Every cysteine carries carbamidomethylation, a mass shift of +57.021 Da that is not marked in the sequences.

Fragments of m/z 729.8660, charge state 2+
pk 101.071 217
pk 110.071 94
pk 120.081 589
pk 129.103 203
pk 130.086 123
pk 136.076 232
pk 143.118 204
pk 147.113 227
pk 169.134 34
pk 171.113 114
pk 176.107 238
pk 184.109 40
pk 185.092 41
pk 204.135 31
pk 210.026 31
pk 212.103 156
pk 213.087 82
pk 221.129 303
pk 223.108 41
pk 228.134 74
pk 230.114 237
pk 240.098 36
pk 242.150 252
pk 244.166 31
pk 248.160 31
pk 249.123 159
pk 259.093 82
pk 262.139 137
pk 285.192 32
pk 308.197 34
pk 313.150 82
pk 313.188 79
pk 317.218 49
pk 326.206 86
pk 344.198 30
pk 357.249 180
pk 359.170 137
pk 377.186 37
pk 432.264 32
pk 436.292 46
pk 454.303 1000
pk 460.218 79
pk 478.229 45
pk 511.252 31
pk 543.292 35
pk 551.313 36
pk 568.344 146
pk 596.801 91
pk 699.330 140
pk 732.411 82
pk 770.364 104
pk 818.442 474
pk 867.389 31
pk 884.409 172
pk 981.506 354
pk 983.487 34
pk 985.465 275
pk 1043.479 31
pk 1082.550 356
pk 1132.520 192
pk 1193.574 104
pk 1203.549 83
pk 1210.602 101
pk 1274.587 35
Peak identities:
147.113  y_1 +K
357.249  y_3 +PI
454.303  y_4 +P
568.344  y_5 +N
818.442  y_7 +SY
981.506  y_8 +Y
1082.550  y_9 +T
1210.602  y_10 +Q
249.123  b_2 +FT
377.186  b_3 +Q
478.229  b_4 +T
129.103  y_1-H2O
130.086  y_1-NH3
436.292  y_4-H2O
551.313  y_5-NH3
1193.574  y_10-NH3
596.801  y_10-H2O++
359.170  b_3-H2O
460.218  b_4-H2O
221.129  a_2
184.109  int. NP-CO
212.103  int. NP
230.114  int. TQ
308.197  int. PPI
101.071  imm(Q)
120.081  imm(F)
136.076  imm(Y)
Potential peptides:
1) FTQTYSYNPPIK | 99%
Calculated mass: 1457.7191 Da
Mass error: -1.1 ppm
Matched intensity: 64%
Bond coverage: 8 of 11
Protein: Phosphatidylserine decarboxylase proenzyme (psd, O25911)
Protein positions: 211-222
Species: Helicobacter pylori
Measured neutral mass: 1457.717 Da
Order taken from the database: F1-T2, S6-Y7, P10-I11

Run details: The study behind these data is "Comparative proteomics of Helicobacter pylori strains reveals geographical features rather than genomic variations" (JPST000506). Sample details: organism: Helicobacter pylori. Peptides were generated by digestion with trypsin.